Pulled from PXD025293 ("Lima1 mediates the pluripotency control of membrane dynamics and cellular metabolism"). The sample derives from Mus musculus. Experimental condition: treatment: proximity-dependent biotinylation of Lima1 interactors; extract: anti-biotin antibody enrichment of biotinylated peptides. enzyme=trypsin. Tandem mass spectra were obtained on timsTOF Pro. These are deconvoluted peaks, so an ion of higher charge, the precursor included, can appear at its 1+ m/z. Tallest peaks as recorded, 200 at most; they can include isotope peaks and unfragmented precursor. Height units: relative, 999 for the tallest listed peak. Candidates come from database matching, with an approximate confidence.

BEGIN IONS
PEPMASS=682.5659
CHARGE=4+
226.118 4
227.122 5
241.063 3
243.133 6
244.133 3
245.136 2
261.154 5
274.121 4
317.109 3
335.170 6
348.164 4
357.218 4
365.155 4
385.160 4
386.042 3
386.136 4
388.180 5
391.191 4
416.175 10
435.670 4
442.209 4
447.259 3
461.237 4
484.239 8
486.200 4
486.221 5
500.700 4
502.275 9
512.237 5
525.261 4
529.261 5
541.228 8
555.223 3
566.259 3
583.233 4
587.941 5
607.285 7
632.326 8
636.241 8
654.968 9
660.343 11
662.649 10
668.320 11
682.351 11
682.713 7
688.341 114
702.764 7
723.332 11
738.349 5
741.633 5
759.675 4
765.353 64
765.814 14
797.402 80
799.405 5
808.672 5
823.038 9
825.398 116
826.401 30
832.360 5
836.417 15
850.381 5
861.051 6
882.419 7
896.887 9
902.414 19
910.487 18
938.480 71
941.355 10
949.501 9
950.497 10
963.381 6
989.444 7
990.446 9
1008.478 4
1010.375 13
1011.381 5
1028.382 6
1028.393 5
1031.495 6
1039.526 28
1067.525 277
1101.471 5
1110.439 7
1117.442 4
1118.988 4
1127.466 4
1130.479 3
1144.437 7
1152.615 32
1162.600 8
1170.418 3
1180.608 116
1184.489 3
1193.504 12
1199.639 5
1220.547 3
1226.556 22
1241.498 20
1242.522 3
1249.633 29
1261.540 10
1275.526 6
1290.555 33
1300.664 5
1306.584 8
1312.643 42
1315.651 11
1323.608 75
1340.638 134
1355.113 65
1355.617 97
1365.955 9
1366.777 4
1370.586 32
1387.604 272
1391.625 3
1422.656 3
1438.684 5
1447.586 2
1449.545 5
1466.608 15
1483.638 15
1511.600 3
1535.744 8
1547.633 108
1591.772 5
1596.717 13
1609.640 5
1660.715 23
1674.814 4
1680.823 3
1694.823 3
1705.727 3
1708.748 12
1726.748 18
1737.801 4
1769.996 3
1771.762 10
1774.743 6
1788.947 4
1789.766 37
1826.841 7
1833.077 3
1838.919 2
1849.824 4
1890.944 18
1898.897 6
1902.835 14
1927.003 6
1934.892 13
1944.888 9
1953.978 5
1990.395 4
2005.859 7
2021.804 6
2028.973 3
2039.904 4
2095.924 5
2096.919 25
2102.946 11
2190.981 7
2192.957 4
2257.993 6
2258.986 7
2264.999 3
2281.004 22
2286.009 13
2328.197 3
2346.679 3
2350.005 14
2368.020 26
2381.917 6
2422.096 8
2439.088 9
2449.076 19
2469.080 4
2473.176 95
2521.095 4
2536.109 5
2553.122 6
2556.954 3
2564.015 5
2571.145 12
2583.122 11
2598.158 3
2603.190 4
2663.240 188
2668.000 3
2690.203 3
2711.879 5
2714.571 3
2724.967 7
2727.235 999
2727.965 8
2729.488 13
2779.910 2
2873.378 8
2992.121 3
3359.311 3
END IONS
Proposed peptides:
- RPTFEGHIEIC[Carbamidomethyl]PPGM[Oxidation]SHSAC[Carbamidomethyl]SVNK [99%]
Molecular formula: C114H179N35O37S3; Matched intensity: 71%; Species: Mus musculus; Residues whose order the peaks leave open: P2-F4, S18-A19
Annotation:
prec: 2727.24
b9: 1067.53
y13: 1387.60
b11: 1340.64
b10: 1180.61
b7: 825.40
b6: 688.34
y14: 1547.63
a7: 797.40
b11-NH3: 1323.61
b8: 938.48
y7: 765.35
a11: 1312.64
y16: 1789.77
y12: 1290.56
y13-NH3: 1370.59
a10: 1152.62
b7+i: 826.40
a9: 1039.53
b21: 2368.02
y19: 2096.92
y15: 1660.72
y12-CH4SO: 1226.56
b20: 2281.00
y8: 902.41
b22-H2O: 2449.08
a8: 910.49
y14-CH4SO: 1483.64
y14-NH3^2: 765.81
y17: 1902.84
b21-H2O: 2350.01
y15-CH4SO: 1596.72
y11: 1193.50
y23: 2571.15
a6: 660.34
b19-H2O: 2102.95
y16-H2O: 1771.76
b22^3: 823.04
b4: 502.28
b17-H2O: 1944.89
y9+i: 990.45
b17^3: 654.97
b10-H2O: 1162.60
y9: 989.44
y5: 607.29
b23^3: 861.05
y23-H2O: 2553.12
b17-CH4SO: 1898.90
IE internal: 243.13
y2: 261.15
b14: 1591.77
y9-H2O^2: 486.22
IC[Carbamidomethyl] internal: 274.12
b9-H2O^2: 525.26
PPGM[Oxidation]S internal: 486.20
y18: 2039.90
y4: 447.26